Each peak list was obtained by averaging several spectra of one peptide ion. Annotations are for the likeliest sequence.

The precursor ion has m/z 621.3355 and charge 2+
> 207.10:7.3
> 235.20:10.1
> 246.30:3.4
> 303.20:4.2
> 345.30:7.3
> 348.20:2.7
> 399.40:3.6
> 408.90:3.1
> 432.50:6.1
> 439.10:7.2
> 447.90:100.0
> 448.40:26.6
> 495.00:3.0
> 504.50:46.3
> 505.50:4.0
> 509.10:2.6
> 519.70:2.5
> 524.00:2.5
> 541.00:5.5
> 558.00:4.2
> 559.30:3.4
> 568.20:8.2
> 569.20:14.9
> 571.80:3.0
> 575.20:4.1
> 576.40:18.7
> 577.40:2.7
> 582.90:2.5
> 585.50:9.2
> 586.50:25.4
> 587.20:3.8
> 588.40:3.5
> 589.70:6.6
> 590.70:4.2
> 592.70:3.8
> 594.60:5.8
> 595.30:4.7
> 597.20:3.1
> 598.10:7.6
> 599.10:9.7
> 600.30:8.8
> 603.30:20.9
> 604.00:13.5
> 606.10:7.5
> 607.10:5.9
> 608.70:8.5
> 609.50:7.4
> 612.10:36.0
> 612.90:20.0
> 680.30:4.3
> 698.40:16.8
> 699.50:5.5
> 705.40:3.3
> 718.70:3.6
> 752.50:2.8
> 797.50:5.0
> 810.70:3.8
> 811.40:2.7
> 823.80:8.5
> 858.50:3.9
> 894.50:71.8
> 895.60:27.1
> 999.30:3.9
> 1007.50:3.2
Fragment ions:
- 447.90: y8²⁺
- 894.50: y8
- 504.50: y9²⁺
- 612.10: prec-H2O²⁺
- 895.60: y8 isotope
- 698.40: y6
- 235.20: b2
- 207.10: a2
- 345.30: y3
- 699.50: y6 isotope
- 797.50: y7
- 680.30: y6-H2O
- 246.30: y2
- 1007.50: y9
- 348.20: b3
ID: AYLPVEHSVAR [99%]
Mods: none
Calculated monoisotopic mass: 1240.6564 Da
Explained intensity: 50%
Protein match: Putative uridine kinase C227.14 (SPAC227.14, Q9UTC5)
Species: Schizosaccharomyces pombe
Order not shown by the fragments: A1-Y2, E6-S8, A10-R11

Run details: Organism of origin: Schizosaccharomyces pombe. The data were collected using CID fragmentation. Fragment tolerance: 0.5 m/z.